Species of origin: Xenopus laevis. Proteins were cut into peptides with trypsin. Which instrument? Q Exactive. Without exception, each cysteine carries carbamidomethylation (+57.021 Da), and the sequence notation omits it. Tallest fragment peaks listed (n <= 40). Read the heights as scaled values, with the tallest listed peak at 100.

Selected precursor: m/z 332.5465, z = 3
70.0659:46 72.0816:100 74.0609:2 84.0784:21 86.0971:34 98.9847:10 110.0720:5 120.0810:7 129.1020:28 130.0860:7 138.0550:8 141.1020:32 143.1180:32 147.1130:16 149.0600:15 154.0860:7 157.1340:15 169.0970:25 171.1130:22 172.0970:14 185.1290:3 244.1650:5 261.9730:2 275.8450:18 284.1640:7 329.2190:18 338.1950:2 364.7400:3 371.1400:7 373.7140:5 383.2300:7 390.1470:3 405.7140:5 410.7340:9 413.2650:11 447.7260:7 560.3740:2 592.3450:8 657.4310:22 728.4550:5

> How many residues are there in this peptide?
It contains 10 residues.

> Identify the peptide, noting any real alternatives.
VAPAPSVVKK [almost certain]

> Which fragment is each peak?
147.1130: y1 +K; 74.0609: y1²⁺; 560.3740: y5; 657.4310: y6 +P; 329.2190: y6²⁺; 364.7400: y7²⁺ +A; 413.2650: y8²⁺ +P; 275.8450: y8³⁺; 171.1130: b2 +VA; 129.1020: y1-H2O; 130.0860: y1-NH3; 143.1180: a2; 141.1020: AP-CO internal; 169.0970: AP internal; 383.2300: PSVV internal; 70.0659: P immonium; 72.0816: V immonium